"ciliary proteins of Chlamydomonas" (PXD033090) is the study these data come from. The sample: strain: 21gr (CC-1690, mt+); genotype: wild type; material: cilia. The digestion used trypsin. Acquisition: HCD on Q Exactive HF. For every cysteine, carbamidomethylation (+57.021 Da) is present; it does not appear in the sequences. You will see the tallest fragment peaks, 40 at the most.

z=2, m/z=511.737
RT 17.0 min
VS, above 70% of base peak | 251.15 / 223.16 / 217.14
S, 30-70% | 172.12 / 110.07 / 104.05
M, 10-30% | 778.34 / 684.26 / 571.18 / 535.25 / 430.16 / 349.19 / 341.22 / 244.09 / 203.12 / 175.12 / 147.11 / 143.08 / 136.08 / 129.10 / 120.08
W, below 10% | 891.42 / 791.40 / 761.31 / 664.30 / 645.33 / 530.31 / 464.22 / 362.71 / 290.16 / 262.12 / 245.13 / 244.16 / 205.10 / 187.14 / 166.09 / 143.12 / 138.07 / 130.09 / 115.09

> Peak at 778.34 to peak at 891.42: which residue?
The peaks are 113.08 apart, matching leucine or isoleucine (L/I) with residue mass 113.08.

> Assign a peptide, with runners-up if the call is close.
MINEADMAK
Confidence in the match: near certain, 99%
Alternatives: none

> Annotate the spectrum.
217.14 a(2), 104.05 M immonium, 778.34 y(7), 349.19 y(3), 129.10 y(1)-H2O, 147.11 y(1), 535.25 y(5), 430.16 internal-NEAD, 245.13 b(2), 464.22 y(4), 130.09 y(1)-NH3, 761.31 y(7)-NH3, 891.42 y(8), 664.30 y(6)

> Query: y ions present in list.
y1, y3, y4, y5, y6, y7 and y8.

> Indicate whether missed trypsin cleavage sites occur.
The peptide contains none.

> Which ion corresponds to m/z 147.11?
The peak at m/z 147.11 is y(1): the last residue (K), charge 1+.